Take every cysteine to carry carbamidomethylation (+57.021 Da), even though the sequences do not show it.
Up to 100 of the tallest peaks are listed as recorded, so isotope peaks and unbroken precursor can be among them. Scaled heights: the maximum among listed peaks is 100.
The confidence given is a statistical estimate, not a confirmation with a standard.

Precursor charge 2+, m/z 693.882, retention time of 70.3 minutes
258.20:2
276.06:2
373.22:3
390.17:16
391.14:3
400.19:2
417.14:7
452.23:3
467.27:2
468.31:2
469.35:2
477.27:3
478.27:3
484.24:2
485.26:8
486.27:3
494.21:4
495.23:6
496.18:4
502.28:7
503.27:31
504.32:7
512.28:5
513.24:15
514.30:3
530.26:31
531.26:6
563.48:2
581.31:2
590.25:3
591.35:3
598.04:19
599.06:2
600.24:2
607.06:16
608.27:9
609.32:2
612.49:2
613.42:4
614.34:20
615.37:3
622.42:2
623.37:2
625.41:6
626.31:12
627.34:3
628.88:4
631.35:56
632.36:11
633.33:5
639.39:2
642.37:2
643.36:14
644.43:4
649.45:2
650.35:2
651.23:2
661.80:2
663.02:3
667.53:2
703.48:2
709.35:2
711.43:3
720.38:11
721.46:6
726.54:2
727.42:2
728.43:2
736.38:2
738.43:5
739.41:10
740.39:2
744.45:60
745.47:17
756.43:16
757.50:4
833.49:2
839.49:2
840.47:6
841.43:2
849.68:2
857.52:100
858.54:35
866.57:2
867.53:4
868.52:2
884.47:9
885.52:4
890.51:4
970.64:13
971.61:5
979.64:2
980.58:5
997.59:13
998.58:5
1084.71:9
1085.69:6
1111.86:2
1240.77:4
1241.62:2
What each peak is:
- 390.17: y3 +NEK
- 503.27: y4 +L
- 631.35: y5 +Q
- 744.45: y6 +L
- 857.52: y7 +L
- 970.64: y8 +I
- 1084.71: y9 +N
- 607.06: y10 2+ +Q
- 417.14: b4
- 530.26: b5 +I
- 643.36: b6 +L
- 756.43: b7 +L
- 884.47: b8 +Q
- 997.59: b9 +L
- 1240.77: b11 +NE
- 485.26: y4-H2O
- 613.42: y5-H2O
- 614.34: y5-NH3
- 727.42: y6-NH3
- 839.49: y7-H2O
- 840.47: y7-NH3
- 598.04: y10-H2O 2+
- 400.19: b4-NH3
- 512.28: b5-H2O
- 513.24: b5-NH3
- 625.41: b6-H2O
- 626.31: b6-NH3
- 738.43: b7-H2O
- 739.41: b7-NH3
- 866.57: b8-H2O
- 867.53: b8-NH3
- 979.64: b9-H2O
- 980.58: b9-NH3
- 502.28: a5
- 728.43: a7
- 391.14: y3 13C
- 504.32: y4 13C
- 514.30: b5-NH3 13C
- 531.26: b5 13C
- 627.34: b6-NH3 13C
- 632.36: y5 13C
- 644.43: b6 13C
- 740.39: b7-NH3 13C
- 745.47: y6 13C
- 757.50: b7 13C
- 841.43: y7-NH3 13C
- 858.54: y7 13C
- 868.52: b8-NH3 13C
- 885.52: b8 13C
- 971.61: y8 13C
- 998.58: b9 13C
- 1085.69: y9 13C
- 1241.62: b11 13C
Best match: SSQNILLQLNEK
Confidence in the match: 99%
Modified residues: none
Chemical formula: C59H103N17O21
Matched intensity: 83%
Bonds covered: 9 of 11
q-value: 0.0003
Source protein: DNA 3'-5' helicase (pcrA, Q600N7)
Protein positions: 18-29
Observed mass: 1385.749 Da
Residues the ladder does not order: N10-E11

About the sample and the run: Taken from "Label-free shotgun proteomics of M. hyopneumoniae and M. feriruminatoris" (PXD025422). Species in the dataset: Mesomycoplasma hyopneumoniae 232 and Mycoplasma feriruminatoris. Experimental condition: strain: 232; material: cells; medium: Hayflick medium without glucose with 0.5% sodium pyruvate; time: 48 h growth. The proteins had been digested by trypsin. Recorded with CID fragmentation (instrument: LTQ Orbitrap Velos). The fragment scans are low resolution (about ±0.5 m/z).